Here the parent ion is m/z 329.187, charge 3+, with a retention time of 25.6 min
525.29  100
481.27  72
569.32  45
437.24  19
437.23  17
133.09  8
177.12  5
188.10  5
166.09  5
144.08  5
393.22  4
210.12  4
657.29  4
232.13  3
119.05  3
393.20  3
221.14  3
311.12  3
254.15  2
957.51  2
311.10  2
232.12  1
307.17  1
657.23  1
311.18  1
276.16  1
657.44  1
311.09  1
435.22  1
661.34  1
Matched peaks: none
Sequence: unknown
Neutral mass: 984.539 Da

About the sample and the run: The sample material stems from Homo sapiens. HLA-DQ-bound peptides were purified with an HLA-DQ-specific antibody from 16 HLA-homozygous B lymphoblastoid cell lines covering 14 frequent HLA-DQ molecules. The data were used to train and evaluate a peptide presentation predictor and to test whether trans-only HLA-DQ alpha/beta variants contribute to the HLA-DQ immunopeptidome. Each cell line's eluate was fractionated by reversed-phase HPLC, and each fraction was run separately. Experimental condition: run type: fraction series; strain: IHW09063; material: HLA-homozygous B lymphoblastoid cells; medium: RPMI with 15% fetal bovine serum and sodium pyruvate; extract: HLA-DQ-bound peptides (SPVL3 antibody affinity eluate); fraction: RP-HPLC fraction 19. No digest: the peptides were measured without adding a protease. Instrument | TripleTOF 5600.